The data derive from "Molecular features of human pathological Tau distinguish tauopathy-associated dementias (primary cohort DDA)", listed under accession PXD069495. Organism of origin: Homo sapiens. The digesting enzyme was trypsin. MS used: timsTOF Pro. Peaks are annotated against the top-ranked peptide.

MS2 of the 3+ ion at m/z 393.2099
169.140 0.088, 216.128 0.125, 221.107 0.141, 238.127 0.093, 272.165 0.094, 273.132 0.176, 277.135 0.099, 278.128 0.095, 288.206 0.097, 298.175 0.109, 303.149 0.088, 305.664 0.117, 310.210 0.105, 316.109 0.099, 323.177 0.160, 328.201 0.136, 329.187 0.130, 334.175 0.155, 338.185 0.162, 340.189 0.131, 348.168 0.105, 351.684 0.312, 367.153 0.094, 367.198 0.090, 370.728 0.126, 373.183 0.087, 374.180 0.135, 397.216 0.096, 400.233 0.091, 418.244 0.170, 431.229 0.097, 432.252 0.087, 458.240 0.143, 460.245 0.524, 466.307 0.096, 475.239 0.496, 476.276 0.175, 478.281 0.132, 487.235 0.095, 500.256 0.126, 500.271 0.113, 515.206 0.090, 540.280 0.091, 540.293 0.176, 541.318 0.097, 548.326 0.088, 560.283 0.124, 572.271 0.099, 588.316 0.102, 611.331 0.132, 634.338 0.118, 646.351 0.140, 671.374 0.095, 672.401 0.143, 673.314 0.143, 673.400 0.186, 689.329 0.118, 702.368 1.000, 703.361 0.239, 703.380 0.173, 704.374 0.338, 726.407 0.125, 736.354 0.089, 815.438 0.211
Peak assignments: 338.185: y2 +YR, 475.239: y3 +H, 238.127: y3^2+, 588.316: y4 +I, 323.177: y5^2+ +G, 702.368: y6 +G, 351.684: y6^2+, 815.438: y7 +I, 703.380: b7, 458.240: b4-H2O, 334.175: int YIG
Candidates: {"QAYIGGIHYR": "99%"}
Modifications: none
Protein: Plasma membrane calcium-transporting ATPase 4 (ATP2B4, P23634)
Species: Homo sapiens
Cleavage: one end was not made by the enzyme
Stretches of unproven order: Q1-Y3, Y9-R10